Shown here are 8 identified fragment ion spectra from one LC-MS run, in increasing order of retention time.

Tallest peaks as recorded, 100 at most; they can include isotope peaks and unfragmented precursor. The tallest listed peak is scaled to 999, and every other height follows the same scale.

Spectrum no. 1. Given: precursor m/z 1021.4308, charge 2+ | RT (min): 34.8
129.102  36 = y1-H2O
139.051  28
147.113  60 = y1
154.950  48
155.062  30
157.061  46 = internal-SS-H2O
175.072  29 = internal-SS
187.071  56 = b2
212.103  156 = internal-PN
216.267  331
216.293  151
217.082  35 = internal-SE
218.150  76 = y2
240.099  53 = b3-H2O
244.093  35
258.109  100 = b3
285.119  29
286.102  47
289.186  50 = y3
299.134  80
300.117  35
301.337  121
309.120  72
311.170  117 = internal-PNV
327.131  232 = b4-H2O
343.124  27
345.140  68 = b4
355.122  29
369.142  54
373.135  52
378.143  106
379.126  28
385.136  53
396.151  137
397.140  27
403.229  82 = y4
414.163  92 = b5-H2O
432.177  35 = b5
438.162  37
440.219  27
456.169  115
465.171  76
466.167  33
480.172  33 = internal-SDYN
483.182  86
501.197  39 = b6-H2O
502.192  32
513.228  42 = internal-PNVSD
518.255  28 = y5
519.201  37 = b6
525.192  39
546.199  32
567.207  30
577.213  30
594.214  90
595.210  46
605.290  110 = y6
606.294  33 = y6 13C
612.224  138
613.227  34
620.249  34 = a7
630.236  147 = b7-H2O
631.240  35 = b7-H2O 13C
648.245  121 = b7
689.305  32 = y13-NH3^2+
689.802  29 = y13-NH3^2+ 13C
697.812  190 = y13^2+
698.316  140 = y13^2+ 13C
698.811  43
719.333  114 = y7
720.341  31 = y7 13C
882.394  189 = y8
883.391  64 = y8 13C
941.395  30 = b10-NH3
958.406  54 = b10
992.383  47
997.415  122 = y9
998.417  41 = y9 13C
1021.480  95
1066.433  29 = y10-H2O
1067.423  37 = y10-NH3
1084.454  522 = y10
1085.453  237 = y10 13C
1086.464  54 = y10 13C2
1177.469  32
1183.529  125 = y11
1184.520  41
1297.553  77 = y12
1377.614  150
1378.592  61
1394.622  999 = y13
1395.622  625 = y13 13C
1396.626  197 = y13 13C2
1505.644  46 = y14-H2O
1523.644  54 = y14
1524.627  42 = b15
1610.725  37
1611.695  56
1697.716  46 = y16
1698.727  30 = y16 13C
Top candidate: EGASSSEPNVSDYNSDNAAK (prob. 99%)
Mass error: -1.9 ppm | Stretches of unproven order: E1-G2

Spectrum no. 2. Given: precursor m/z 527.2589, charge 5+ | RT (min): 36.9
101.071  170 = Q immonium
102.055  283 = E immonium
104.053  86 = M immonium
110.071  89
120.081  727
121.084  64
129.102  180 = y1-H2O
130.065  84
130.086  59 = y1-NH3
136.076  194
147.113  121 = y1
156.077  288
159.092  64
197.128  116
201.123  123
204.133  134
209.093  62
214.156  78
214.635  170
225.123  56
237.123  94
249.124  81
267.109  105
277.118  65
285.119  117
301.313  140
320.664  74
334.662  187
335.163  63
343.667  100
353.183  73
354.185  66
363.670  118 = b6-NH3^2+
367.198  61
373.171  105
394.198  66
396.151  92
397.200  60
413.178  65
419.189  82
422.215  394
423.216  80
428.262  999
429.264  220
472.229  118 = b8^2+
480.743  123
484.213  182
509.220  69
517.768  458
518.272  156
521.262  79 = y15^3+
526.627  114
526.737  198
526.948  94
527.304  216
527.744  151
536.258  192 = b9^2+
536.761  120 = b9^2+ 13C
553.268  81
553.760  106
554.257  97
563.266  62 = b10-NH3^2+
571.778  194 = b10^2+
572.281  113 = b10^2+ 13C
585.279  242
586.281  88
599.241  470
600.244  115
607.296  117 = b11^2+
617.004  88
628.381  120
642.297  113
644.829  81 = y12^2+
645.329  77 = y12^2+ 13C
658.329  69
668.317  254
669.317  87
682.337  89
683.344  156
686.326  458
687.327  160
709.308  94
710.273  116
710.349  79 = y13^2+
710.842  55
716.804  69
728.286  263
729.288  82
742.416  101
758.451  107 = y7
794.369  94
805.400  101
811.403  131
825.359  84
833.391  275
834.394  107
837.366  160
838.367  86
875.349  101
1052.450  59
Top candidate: KEEREAEAQAAMEANSEGSLTRPK (prob. 90%)
Mass error: +0.9 ppm | Stretches of unproven order: K1-A8, E13-E17, G18-P23

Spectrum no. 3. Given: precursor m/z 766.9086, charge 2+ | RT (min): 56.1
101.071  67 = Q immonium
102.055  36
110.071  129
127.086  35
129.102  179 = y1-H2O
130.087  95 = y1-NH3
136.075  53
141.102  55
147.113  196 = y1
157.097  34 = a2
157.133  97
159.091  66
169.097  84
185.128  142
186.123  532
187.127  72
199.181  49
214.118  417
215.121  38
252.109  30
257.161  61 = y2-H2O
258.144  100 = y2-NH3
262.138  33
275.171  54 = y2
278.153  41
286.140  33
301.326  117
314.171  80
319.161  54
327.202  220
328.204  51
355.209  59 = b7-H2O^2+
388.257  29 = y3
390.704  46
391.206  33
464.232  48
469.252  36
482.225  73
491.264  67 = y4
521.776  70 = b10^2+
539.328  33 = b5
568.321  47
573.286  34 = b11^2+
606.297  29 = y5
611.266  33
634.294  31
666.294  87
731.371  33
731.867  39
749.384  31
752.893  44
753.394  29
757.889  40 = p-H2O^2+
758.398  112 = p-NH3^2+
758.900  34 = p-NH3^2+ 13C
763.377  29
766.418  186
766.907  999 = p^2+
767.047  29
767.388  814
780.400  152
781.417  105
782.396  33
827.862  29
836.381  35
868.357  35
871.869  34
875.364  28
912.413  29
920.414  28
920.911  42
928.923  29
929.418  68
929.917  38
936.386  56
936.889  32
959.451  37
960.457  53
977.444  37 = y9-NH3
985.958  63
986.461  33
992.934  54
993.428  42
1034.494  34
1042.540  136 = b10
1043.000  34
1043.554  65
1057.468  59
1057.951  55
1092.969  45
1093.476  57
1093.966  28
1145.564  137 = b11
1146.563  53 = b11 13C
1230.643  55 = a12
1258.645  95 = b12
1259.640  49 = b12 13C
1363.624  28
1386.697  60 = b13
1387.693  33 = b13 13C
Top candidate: SPRVVSTSLDCLQK (prob. 90%)
Mass error: -0.1 ppm | Stretches of unproven order: S1-V5, S6-L9

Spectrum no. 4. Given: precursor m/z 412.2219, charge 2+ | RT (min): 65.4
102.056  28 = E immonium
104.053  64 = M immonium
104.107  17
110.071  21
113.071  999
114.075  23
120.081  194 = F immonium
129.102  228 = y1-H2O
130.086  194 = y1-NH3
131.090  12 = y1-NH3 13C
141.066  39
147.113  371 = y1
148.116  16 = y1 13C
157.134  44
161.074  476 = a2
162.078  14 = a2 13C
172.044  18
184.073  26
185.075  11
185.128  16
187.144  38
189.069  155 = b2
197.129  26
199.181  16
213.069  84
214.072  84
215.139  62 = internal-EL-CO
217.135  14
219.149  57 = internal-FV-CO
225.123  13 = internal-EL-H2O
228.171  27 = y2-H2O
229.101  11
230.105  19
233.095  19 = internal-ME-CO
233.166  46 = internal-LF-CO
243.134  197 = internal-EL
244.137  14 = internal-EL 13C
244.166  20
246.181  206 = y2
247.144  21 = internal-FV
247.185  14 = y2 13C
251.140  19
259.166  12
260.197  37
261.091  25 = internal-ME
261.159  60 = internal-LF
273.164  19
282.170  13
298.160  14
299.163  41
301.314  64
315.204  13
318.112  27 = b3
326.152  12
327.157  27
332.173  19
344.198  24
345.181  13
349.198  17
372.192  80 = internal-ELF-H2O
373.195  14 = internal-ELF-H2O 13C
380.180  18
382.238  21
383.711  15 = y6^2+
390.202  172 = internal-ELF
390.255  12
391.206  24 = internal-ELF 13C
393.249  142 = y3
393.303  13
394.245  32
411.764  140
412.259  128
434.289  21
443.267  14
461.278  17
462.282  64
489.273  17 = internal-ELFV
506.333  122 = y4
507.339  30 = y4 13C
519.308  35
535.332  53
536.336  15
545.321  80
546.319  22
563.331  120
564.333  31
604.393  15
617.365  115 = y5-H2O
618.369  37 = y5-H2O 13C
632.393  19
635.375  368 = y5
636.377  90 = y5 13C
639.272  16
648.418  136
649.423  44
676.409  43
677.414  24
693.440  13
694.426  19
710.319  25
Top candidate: GMELFVK (prob. 99%)
Mass error: -2.1 ppm | Stretches of unproven order: none

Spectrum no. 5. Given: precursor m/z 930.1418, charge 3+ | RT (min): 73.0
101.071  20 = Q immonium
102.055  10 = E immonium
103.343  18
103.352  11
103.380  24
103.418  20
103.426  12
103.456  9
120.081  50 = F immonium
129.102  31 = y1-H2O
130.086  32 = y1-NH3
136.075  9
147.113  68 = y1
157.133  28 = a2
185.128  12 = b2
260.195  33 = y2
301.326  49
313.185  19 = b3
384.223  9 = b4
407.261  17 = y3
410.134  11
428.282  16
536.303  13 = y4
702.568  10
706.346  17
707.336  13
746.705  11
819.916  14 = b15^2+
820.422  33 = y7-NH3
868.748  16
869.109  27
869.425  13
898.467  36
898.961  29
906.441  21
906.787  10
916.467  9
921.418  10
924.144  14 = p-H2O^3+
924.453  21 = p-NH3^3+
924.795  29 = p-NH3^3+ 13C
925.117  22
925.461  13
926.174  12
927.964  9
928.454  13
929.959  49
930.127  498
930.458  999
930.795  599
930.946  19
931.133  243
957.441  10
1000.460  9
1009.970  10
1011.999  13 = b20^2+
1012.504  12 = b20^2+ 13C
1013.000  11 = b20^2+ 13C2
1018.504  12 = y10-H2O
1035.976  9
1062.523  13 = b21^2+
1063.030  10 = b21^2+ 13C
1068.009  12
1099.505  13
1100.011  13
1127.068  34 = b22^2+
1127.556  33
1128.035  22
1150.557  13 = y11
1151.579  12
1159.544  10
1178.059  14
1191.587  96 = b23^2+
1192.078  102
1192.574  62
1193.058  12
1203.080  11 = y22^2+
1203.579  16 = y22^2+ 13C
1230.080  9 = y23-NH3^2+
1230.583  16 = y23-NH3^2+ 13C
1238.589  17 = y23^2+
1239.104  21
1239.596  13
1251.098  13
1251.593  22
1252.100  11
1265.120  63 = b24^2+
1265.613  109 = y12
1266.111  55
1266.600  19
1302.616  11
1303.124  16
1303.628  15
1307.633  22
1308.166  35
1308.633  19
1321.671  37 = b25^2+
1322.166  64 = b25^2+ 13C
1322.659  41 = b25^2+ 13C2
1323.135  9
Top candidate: ALQASALNAWRGQRDNAGAATEEFIK (prob. 90%)
Mass error: -0.6 ppm | Stretches of unproven order: A1-L2, S5-R14, N16-A20

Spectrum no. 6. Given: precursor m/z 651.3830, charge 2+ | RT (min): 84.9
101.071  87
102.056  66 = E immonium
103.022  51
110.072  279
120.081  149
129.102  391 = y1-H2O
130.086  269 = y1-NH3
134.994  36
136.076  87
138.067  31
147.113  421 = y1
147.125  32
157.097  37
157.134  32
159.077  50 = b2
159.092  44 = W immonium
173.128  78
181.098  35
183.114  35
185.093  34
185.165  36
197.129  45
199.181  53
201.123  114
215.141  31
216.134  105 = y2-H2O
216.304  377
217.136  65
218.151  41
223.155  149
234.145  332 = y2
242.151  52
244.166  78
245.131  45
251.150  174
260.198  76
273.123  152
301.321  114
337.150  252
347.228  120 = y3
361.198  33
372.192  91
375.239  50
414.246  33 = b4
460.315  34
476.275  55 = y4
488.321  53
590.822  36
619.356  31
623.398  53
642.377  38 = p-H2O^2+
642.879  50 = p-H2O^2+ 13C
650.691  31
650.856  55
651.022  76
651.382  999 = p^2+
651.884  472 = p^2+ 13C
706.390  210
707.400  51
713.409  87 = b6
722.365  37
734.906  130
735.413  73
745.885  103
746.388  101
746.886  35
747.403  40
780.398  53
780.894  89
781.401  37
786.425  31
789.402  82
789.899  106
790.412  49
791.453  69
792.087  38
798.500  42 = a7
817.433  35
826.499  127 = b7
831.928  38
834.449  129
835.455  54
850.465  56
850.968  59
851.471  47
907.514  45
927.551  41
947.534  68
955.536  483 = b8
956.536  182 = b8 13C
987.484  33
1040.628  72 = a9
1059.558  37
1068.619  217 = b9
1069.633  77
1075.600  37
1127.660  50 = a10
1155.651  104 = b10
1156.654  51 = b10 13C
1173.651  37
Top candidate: SAVRWLLELSK (prob. 99%)
Mass error: +0.9 ppm | Stretches of unproven order: S1-A2, V3-R4, W5-L6

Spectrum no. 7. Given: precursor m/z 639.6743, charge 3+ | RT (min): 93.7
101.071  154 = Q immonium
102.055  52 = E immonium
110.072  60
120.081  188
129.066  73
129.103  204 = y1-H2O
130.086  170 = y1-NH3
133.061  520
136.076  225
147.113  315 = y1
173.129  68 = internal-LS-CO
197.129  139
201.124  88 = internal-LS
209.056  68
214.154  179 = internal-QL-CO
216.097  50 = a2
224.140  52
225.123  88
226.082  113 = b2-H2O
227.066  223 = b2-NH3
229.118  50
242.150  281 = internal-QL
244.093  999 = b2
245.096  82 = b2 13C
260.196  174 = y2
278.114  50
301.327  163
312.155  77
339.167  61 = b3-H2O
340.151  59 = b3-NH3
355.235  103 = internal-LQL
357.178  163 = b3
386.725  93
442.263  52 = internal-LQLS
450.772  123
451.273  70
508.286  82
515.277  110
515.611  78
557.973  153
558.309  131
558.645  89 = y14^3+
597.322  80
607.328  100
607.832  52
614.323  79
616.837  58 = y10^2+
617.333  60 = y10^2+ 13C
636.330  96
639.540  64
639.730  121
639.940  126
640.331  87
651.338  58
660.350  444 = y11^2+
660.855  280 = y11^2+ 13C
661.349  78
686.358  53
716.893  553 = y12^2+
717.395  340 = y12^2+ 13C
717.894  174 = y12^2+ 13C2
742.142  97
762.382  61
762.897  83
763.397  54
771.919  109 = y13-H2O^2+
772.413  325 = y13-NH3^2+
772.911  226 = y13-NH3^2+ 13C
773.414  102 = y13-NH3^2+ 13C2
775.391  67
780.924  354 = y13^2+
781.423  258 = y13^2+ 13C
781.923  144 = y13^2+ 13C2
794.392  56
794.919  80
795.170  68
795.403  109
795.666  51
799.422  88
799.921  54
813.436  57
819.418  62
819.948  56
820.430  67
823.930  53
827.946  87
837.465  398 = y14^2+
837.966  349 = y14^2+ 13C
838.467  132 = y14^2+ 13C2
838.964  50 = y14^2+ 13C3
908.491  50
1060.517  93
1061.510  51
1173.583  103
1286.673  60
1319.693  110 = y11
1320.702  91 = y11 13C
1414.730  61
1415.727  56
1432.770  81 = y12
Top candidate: DQLQLSCTELRQELLK (prob. 90%)
Mass error: -1.4 ppm | Stretches of unproven order: D1-Q2, C7-L14

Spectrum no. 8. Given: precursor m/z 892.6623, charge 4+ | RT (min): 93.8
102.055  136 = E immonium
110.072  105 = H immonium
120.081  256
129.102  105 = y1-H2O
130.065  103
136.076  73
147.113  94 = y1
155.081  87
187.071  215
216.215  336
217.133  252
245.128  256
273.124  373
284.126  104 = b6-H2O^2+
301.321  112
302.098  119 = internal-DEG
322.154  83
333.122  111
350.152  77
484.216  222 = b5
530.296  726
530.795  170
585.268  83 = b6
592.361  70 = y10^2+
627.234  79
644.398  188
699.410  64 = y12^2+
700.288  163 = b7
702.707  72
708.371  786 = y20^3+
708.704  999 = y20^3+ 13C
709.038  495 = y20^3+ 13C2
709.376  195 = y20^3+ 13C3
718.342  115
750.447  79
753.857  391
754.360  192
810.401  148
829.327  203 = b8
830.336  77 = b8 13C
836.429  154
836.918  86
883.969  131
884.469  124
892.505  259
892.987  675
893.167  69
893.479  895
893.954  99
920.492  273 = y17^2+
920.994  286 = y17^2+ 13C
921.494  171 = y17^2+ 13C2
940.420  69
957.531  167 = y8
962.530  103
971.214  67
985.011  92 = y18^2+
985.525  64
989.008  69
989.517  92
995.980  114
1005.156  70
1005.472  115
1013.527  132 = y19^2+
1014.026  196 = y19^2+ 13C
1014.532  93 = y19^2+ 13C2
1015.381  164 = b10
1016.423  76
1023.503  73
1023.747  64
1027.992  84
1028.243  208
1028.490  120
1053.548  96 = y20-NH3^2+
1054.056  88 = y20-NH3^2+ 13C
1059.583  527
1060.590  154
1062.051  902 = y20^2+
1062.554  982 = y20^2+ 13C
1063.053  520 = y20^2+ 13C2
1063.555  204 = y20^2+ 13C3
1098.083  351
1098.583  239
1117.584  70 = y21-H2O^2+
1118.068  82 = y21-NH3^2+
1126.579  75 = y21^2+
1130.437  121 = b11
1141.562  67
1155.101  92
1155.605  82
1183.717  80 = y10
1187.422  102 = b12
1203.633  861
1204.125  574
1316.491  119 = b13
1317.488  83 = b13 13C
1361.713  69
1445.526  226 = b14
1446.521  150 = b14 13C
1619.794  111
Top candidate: HSTSATDEGEDGEEPGEGGNDVVDLLPRIEISDK (prob. 99%)
Mass error: +1.9 ppm | Stretches of unproven order: H1-A5, G9-E10, G18-V22, V23-D24, P27-D33

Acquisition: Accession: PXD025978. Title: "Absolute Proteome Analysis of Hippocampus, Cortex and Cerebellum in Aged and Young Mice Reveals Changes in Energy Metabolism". Species sampled: Mus musculus. Label-free total protein approach proteomics comparing young (1 month) and aged (22 month) mouse brains. Hippocampus, frontal cortex and cerebellum from five animals per age group were analysed to assess age-related changes in energy metabolism and neurotransmission proteins. Protease used: trypsin. Spectra from Q Exactive HF, fragmentation method HCD.